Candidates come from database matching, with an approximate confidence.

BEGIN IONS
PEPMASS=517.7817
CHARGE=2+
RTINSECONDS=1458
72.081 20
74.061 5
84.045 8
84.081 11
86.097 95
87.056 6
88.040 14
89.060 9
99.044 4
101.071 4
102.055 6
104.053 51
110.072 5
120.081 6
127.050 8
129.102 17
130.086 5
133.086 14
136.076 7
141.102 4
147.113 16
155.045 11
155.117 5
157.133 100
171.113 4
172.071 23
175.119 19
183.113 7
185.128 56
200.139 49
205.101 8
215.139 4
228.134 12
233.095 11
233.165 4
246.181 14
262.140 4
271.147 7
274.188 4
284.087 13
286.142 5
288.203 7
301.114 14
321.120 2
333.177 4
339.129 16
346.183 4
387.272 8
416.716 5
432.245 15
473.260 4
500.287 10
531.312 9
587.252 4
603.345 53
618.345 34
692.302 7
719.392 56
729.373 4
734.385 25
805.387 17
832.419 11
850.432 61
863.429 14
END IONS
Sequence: ALMTSVGEVK
Assignment confidence: confident, 99%
PTMs: none; Molecular formula: C44H79N11O15S; Calculated mass: 1033.5478 Da; Precursor mass error: +1.0 ppm; Matched intensity: 58%; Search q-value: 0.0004; Source protein: Vinculin (NEZAVI_LOCUS1049, A0A9P0GZY2); Position in protein: 716-725; Residues whose order the peaks leave open: A1-L2, G7-E8
Peaks accounted for:
m/z 72.081: V immonium
m/z 74.061: T immonium
m/z 84.045: E-H2O immonium
m/z 84.081: K-NH3 immonium
m/z 86.097: L/I immonium
m/z 102.055: E immonium
m/z 104.053: M immonium
m/z 129.102: y1-H2O
m/z 130.086: y1-NH3
m/z 147.113: y1
m/z 157.133: a2
m/z 185.128: b2
m/z 205.101: internal MT-CO
m/z 233.095: internal MT
m/z 246.181: y2
m/z 416.716: y8-H2O 2+
m/z 432.245: y4
m/z 473.260: y9-H2O 2+
m/z 531.312: y5
m/z 618.345: y6
m/z 719.392: y7
m/z 832.419: y8-H2O
m/z 850.432: y8
Likely also present: GNEMSEVLR/2 at m/z 517.75, with b2 172.071, y1 175.119, y2 288.203, b3 301.114, y3 387.272, y5 603.345, y6 734.385, y7 863.429

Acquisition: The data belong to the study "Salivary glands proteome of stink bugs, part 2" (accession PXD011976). Sample species: Nezara viridula. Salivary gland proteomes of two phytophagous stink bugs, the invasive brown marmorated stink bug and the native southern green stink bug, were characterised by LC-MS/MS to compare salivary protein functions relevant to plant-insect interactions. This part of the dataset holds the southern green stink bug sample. Experimental condition: material: salivary glands; sex and stage: mature female; extract: soluble protein extract, trypsin digest. The protease here was trypsin. Instrument of acquisition: Q Exactive Plus.